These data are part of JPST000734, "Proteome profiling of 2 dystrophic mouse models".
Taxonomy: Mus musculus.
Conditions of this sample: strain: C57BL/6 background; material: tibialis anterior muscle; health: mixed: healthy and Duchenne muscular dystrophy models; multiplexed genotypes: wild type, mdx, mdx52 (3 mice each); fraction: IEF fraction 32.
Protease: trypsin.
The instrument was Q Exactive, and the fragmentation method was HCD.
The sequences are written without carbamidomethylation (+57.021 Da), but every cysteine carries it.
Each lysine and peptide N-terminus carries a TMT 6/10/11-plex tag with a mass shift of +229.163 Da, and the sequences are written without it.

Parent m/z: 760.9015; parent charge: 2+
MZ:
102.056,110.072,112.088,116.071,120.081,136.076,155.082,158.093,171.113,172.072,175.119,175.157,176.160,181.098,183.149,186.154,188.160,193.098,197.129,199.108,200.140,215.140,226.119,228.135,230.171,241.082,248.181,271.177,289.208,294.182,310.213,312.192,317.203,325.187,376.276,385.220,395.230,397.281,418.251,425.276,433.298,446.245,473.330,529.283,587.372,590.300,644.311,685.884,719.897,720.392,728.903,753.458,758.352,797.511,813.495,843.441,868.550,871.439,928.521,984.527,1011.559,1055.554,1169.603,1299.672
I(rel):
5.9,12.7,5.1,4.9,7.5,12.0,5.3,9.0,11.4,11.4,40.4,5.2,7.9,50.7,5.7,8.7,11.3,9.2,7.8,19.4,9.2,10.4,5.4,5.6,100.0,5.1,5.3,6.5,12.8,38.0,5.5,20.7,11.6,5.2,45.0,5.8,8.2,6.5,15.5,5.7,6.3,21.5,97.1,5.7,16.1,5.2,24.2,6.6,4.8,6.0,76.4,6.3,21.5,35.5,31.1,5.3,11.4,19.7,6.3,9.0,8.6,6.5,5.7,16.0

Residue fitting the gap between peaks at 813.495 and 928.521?
It works out to 115.026, which fits aspartate (D) (residue mass 115.027).

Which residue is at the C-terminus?
The residue is arginine (R).

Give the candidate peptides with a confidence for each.
- SEM(ox)DNILANLR | 0.99

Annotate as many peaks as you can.
102.056,imm(E)
112.088,imm(R-NH3)
158.093,y_1-NH3+
175.119,y_1+
230.171,tag ion
271.177,y_2-NH3+
289.208,a_1+
317.203,b_1+
385.220,y_3-NH3+
418.251,a_2+
446.245,b_2+
529.283,y_9-H2O++
644.311,b_4-CH4SO+
728.903,prec-CH4SO++
758.352,b_5-CH4SO+
813.495,y_7+
871.439,b_6-CH4SO+
928.521,y_8+
984.527,b_7-CH4SO+
1011.559,y_9-CH4SO+
1055.554,b_8-CH4SO+
1169.603,b_9-CH4SO+

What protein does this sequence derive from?
Trifunctional enzyme subunit alpha, mitochondrial (Hadha, Q8BMS1), residues 650 to 660.

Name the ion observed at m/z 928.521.
Ion y_8+ is the peak at m/z 928.521: the last 8 residues (DNILANLR), charge 1+.